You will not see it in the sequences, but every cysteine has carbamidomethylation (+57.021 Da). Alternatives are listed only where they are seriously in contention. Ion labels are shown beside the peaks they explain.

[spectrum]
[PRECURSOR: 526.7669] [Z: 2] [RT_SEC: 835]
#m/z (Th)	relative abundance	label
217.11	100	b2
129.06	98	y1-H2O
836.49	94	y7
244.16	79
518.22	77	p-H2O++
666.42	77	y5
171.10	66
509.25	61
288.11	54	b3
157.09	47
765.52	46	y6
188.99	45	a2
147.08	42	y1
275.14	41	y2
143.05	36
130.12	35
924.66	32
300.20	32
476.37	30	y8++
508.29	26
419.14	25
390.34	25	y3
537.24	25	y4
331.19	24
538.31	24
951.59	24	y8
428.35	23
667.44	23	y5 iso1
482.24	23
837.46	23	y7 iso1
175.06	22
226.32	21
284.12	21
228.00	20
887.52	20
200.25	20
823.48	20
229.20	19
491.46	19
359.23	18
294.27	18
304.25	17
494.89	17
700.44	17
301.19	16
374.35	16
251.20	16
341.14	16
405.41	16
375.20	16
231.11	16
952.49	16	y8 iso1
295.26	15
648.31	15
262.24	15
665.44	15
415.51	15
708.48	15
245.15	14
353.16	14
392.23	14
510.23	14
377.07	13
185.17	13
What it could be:
- TDAVEFDKK [0.99]
Modifications: none; Formula: C46H73N11O17; Monoisotopic mass: 1051.5186 Da; Precursor mass error: +0.6 ppm; Bonds covered: 8 of 8; Source protein: Single-stranded DNA-binding protein (ssb, P57610); Protein positions: 138-146

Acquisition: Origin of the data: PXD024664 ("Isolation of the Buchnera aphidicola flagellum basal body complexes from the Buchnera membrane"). Taxon: Buchnera aphidicola str. APS (Acyrthosiphon pisum). Peptides were produced with trypsin as the protease. Run on Orbitrap Fusion. Fragment m/z values are accurate only to about 0.5.